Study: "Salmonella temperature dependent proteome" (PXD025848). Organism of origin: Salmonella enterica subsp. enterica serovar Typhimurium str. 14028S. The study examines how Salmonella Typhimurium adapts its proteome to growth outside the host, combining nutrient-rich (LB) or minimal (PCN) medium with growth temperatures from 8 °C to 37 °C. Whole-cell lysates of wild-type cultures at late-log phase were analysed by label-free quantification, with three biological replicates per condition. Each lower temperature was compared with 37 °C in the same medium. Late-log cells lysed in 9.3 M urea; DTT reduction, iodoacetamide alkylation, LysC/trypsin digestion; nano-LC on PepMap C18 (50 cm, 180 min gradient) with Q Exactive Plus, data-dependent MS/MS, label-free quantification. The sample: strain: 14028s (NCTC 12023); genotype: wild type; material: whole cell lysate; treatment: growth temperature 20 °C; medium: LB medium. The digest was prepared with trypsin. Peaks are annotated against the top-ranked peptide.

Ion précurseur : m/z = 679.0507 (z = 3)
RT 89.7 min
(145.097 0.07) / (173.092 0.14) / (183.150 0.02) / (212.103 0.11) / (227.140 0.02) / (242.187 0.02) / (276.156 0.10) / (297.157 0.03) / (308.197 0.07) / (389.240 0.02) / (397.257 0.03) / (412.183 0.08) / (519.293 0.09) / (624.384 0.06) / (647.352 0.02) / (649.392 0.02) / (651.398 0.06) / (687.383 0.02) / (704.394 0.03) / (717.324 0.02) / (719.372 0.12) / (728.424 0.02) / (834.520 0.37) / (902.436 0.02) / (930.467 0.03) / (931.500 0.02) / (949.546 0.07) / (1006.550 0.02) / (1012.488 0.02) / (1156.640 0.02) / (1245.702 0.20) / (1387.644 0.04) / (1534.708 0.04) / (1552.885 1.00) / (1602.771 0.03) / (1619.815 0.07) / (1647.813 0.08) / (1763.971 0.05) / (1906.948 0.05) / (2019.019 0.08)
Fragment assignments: 397.257 (y3 +HLK) | 624.384 (y5 +VQ) | 834.520 (y7 +PI) | 949.546 (y8 +D) | 1245.702 (y11 +PAQ) | 728.424 (y13 2+ +PL) | 1552.885 (y14 +P) | 1763.971 (y16 +PN) | 173.092 (b2 +TA) | 242.187 (y2-H2O) | 145.097 (a2) | 212.103 (internal-PN) | 297.157 (internal-PAQ) | 308.197 (internal-PPL) | 412.183 (internal-PAQD) | 519.293 (internal-PNPPL)
Candidate: TAVPNPPLPAQDPIVQHLK 0.99
Mods: none; Monoisotopic mass: 2034.1262 Da; Mass error: +2.0 ppm; Intensity explained: 71%; Bond coverage: 9 of 18; Measured neutral mass: 2034.130 Da; Residues the ladder does not order: T1-A2, P4-N5, P7-L8, P9-Q11, P13-I14, V15-Q16, H17-K19